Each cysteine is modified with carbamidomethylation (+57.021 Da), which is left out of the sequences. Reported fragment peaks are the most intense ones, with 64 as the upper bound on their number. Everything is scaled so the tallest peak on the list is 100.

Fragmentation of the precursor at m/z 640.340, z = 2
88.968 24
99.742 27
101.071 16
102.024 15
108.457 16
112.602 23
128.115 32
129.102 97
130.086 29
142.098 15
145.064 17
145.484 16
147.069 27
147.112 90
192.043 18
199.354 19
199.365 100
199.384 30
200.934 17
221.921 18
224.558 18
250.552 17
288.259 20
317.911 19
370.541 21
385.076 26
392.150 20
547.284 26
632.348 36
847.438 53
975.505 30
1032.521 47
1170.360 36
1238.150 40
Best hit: RAQYLTNQGTK
Confidence: secure, 99%
PTMs: none
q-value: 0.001
Order not fixed by the main ion series: R1-L5
Fragment assignments:
imm Q 101.071
y1-H2O 129.102
y1-NH3 130.086
y1 147.112
y5 547.284
b5 632.348
b7 847.438
b8 975.505
b9 1032.521

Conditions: Origin (species): Schistosoma mansoni. The sample: material: esophageal fragment of adult worm; time: adult, 45 days after mouse infection. Enzymatic digestion was performed using trypsin. MS instrument: Q Exactive HF.